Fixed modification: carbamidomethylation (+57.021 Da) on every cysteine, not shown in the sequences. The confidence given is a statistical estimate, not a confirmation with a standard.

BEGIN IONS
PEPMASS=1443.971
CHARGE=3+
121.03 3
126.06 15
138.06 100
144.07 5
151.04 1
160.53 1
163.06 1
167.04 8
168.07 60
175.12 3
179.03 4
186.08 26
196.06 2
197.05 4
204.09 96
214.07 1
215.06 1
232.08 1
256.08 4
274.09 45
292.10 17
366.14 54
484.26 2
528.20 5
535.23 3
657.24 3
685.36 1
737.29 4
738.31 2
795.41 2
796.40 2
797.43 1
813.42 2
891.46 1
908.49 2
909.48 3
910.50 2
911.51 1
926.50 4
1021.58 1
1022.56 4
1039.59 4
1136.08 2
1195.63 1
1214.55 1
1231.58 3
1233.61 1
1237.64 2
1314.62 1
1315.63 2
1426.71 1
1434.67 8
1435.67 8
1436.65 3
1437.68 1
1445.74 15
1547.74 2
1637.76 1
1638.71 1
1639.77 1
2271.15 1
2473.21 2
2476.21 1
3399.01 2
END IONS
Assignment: not identified

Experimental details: This sample is of Homo sapiens origin. Experimental condition: material: integrin adhesion complexes from keratinocytes; time: 72 h culture; extract: DTBP-crosslinked integrin adhesion complex isolation, in-gel trypsin digestion. Protein cleavage by trypsin. For these measurements the instrument was Q Exactive HF.